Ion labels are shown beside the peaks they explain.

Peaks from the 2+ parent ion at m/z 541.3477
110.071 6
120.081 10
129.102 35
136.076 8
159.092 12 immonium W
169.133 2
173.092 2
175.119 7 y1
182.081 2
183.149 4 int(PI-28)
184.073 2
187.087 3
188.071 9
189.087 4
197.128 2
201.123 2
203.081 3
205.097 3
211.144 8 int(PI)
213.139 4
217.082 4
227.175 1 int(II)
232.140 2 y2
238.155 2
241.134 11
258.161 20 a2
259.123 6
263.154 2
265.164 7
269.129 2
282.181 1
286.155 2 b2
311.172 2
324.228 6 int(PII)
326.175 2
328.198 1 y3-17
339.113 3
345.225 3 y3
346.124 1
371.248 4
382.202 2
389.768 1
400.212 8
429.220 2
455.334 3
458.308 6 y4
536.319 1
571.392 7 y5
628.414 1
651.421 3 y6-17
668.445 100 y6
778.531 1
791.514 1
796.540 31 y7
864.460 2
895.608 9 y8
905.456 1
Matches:
#1 WVKPIIIGR 0.99
Molecular formula: C53H88N14O10; Calculated monoisotopic mass: 1080.6808 Da; Bonds covered: 8 of 8; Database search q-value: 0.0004

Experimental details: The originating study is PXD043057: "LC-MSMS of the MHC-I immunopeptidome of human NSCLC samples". Derived from Homo sapiens. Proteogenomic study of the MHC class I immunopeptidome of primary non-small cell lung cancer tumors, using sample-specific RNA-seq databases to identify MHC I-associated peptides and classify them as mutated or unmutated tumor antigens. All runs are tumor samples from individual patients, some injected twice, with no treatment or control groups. Undigested sample; no protease applied. Tandem mass spectra were obtained on orbitrap.